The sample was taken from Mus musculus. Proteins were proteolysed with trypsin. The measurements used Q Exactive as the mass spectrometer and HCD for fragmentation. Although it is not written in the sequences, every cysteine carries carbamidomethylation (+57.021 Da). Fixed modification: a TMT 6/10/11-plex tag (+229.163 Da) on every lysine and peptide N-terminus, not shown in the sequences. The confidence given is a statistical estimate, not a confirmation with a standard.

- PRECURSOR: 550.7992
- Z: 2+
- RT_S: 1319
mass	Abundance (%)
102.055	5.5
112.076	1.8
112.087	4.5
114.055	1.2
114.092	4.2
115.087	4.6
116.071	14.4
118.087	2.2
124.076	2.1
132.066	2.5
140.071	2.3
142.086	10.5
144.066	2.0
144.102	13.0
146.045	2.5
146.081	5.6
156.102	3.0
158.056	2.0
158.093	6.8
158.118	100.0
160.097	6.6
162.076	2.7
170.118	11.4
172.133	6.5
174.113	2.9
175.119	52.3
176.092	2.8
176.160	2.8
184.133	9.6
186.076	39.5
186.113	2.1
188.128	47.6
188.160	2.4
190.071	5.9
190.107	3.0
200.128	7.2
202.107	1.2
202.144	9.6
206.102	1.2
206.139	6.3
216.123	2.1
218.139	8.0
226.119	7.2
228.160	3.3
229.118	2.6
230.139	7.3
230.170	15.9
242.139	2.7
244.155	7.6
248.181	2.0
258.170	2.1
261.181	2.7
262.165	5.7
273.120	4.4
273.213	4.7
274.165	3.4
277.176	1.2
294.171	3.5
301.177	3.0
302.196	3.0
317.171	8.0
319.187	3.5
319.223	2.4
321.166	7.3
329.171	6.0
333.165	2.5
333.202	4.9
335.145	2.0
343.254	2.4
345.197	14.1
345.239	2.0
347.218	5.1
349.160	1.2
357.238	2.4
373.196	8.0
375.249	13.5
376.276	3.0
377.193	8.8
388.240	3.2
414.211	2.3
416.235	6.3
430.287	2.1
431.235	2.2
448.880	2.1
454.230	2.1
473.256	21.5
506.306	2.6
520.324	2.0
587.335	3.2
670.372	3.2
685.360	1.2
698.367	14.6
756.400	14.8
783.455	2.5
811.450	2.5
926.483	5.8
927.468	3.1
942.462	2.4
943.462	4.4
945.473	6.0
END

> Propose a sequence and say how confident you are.
N(deam)AGPQIDR
Est. probability: 99%

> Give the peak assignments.
112.087 (imm(R-NH3)), 158.093 (y1-NH3), 175.119 (y1), 226.119 (internal AGP), 230.170 (cleaved tag), 273.120 (y2-NH3), 345.197 (b1), 388.240 (a2), 416.235 (b2), 454.230 (internal PQID), 473.256 (b3), 670.372 (a5), 685.360 (y6), 698.367 (b5), 756.400 (y7), 783.455 (a6), 811.450 (b6), 926.483 (b7)

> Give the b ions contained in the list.
b1, b2, b3, b5, b6 and b7.

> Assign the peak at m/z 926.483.
m/z 926.483 is b7: the first 7 residues (NAGPQID), charge 1+.